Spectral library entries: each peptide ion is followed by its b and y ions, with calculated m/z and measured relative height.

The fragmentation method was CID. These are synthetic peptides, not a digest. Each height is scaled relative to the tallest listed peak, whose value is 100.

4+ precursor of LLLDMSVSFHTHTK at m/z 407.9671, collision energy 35
BEGIN PEAKS
m=227.175;h=19 = b2
m=286.480;h=7 = y7(3+)
m=312.167;h=3 = y5(2+)
m=319.503;h=20 = y8(3+)
m=340.259;h=1 = b3
m=348.514;h=20 = y9(3+)
m=385.701;h=14 = y6(2+)
m=392.194;h=6 = y10(3+)
m=429.217;h=89 = y7(2+)
m=455.286;h=31 = b4
m=468.231;h=64 = y12(3+)
m=478.751;h=100 = y8(2+)
m=486.267;h=2 = y4
m=505.926;h=6 = y13(3+)
m=522.267;h=52 = y9(2+)
m=586.327;h=19 = b5
m=587.787;h=13 = y10(2+)
m=623.326;h=1 = y5
m=645.301;h=5 = y11(2+)
m=673.359;h=13 = b6
m=772.427;h=1 = b7
END PEAKS

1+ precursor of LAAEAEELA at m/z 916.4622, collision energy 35
BEGIN PEAKS
m=385.208;h=1 = b4
m=456.245;h=1 = b5
m=585.288;h=7 = b6
m=661.304;h=2 = y6
m=714.330;h=42 = b7
m=732.341;h=3 = y7
m=827.415;h=100 = b8
END PEAKS

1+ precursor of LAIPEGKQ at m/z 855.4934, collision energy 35
BEGIN PEAKS
m=275.171;h=1 = y2
m=332.193;h=7 = y3
m=524.308;h=2 = b5
m=558.288;h=100 = y5
m=581.329;h=4 = b6
m=671.372;h=13 = y6
m=709.424;h=11 = b7
END PEAKS

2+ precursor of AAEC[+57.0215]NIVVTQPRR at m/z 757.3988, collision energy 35
BEGIN PEAKS
m=272.124;h=6 = b3
m=378.727;h=1 = y6(2+)
m=428.273;h=11 = y3
m=432.155;h=2 = b4
m=484.804;h=7 = y8(2+)
m=541.825;h=9 = y9(2+)
m=546.198;h=6 = b5
m=556.331;h=5 = y4
m=621.840;h=100 = y10(2+)
m=657.379;h=18 = y5
m=659.282;h=17 = b6
m=670.343;h=4 = b12(2+)
m=686.362;h=16 = y11(2+)
m=721.880;h=13 = y12(2+)
m=855.516;h=16 = y7
m=857.419;h=6 = b8
m=958.466;h=2 = b9
m=968.600;h=4 = y8
m=1082.643;h=2 = y9
m=1086.525;h=4 = b10
m=1339.679;h=22 = b12
END PEAKS

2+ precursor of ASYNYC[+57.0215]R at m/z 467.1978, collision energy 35
BEGIN PEAKS
m=159.076;h=9 = b2
m=175.119;h=8 = y1
m=322.140;h=2 = b3
m=335.150;h=25 = y2
m=388.163;h=100 = y5(2+)
m=431.679;h=22 = y6(2+)
m=436.183;h=16 = b4
m=498.213;h=35 = y3
m=599.246;h=6 = b5
m=612.256;h=50 = y4
m=759.277;h=6 = b6
m=775.319;h=52 = y5
m=862.351;h=4 = y6
END PEAKS

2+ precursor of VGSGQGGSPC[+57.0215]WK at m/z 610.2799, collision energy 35
BEGIN PEAKS
m=244.129;h=5 = b3
m=301.151;h=3 = b4
m=333.192;h=8 = y2
m=367.668;h=2 = y6(2+)
m=429.209;h=14 = b5
m=460.208;h=4 = y8(2+)
m=486.231;h=3 = b6
m=488.719;h=4 = y9(2+)
m=493.223;h=5 = y3
m=532.235;h=21 = y10(2+)
m=543.252;h=3 = b7
m=560.746;h=18 = y11(2+)
m=590.276;h=69 = y4
m=630.284;h=6 = b8
m=677.308;h=16 = y5
m=734.329;h=29 = y6
m=791.350;h=100 = y7
m=887.368;h=5 = b10
m=919.409;h=10 = y8
m=976.431;h=14 = y9
m=1063.463;h=5 = y10
m=1073.447;h=9 = b11
m=1120.484;h=3 = y11
END PEAKS

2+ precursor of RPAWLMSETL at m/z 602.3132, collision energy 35
BEGIN PEAKS
m=233.150;h=14 = y2
m=254.161;h=2 = b2
m=325.198;h=2 = b3
m=362.192;h=2 = y3
m=449.224;h=5 = y4
m=486.242;h=9 = b8(2+)
m=511.278;h=10 = b4
m=536.766;h=100 = b9(2+)
m=580.265;h=10 = y5
m=624.362;h=9 = b5
m=693.349;h=7 = y6
m=755.402;h=17 = b6
m=842.434;h=6 = b7
m=971.477;h=21 = b8
m=1072.524;h=8 = b9
END PEAKS

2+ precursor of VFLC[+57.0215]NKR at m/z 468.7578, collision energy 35
BEGIN PEAKS
m=175.119;h=6 = y1
m=247.144;h=34 = b2
m=289.147;h=4 = y4(2+)
m=303.214;h=3 = y2
m=345.689;h=82 = y5(2+)
m=360.228;h=6 = b3
m=381.702;h=1 = b6(2+)
m=417.257;h=12 = y3
m=419.224;h=97 = y6(2+)
m=520.259;h=2 = b4
m=577.287;h=47 = y4
m=634.302;h=2 = b5
m=690.372;h=100 = y5
m=762.397;h=3 = b6
m=837.440;h=5 = y6
END PEAKS

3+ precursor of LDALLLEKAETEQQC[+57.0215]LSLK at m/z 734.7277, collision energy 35
BEGIN PEAKS
m=229.118;h=5 = b2
m=260.197;h=3 = y2
m=300.155;h=14 = b3
m=347.229;h=19 = y3
m=374.705;h=2 = y6(2+)
m=413.239;h=17 = b4
m=438.734;h=5 = y7(2+)
m=460.313;h=7 = y4
m=484.295;h=2 = b9(2+)
m=503.255;h=3 = y8(2+)
m=526.324;h=22 = b5
m=548.816;h=5 = b10(2+)
m=553.779;h=17 = y9(2+)
m=599.340;h=7 = b11(2+)
m=618.300;h=4 = y10(2+)
m=620.344;h=21 = y5
m=639.408;h=19 = b6
m=653.819;h=6 = y11(2+)
m=663.861;h=12 = b12(2+)
m=717.867;h=17 = y12(2+)
m=748.402;h=18 = y6
m=768.450;h=7 = b7
m=782.388;h=51 = y13(2+)
m=791.920;h=18 = b14(2+)
m=838.930;h=100 = y14(2+)
m=871.935;h=12 = b15(2+)
m=876.461;h=17 = y7
m=895.472;h=89 = y15(2+)
m=896.545;h=39 = b8
m=928.477;h=22 = b16(2+)
m=952.014;h=20 = y16(2+)
m=967.582;h=6 = b9
m=971.993;h=6 = b17(2+)
m=987.532;h=39 = y17(2+)
m=1005.503;h=7 = y8
m=1028.535;h=6 = b18(2+)
m=1045.046;h=8 = y18(2+)
m=1096.625;h=13 = b10
m=1106.551;h=6 = y9
m=1197.672;h=4 = b11
m=1326.715;h=4 = b12
m=1454.774;h=1 = b13
END PEAKS

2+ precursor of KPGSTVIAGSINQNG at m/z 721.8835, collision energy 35
BEGIN PEAKS
m=226.155;h=6 = b2
m=283.176;h=3 = b3
m=318.141;h=5 = y3
m=370.208;h=3 = b4
m=406.237;h=3 = b9(2+)
m=432.184;h=18 = y4
m=471.256;h=8 = b5
m=506.295;h=4 = b11(2+)
m=545.268;h=12 = y5
m=563.317;h=8 = b12(2+)
m=570.325;h=35 = b6
m=627.346;h=52 = b13(2+)
m=632.300;h=12 = y6
m=683.409;h=100 = b7
m=684.367;h=66 = b14(2+)
m=689.321;h=47 = y7
m=754.446;h=55 = b8
m=760.358;h=57 = y8
m=811.467;h=19 = b9
m=873.442;h=27 = y9
m=898.499;h=25 = b10
m=972.511;h=1 = y10
m=1011.583;h=70 = b11
m=1125.626;h=34 = b12
m=1217.612;h=5 = y13
m=1253.685;h=17 = b13
END PEAKS

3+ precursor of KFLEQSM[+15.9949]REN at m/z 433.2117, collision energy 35
BEGIN PEAKS
m=133.061;h=9 = y1
m=276.171;h=9 = b2
m=283.124;h=9 = y4(2+)
m=323.682;h=45 = b5(2+)
m=326.640;h=45 = y5(2+)
m=367.198;h=27 = b6(2+)
m=389.255;h=41 = b3
m=390.669;h=27 = y6(2+)
m=418.204;h=41 = y3
m=440.715;h=5 = b7(2+)
m=455.190;h=32 = y7(2+)
m=511.732;h=9 = y8(2+)
m=518.297;h=55 = b4
m=565.240;h=50 = y4
m=583.287;h=100 = b9(2+)
m=585.266;h=14 = y9(2+)
m=646.356;h=23 = b5
m=652.272;h=55 = y5
END PEAKS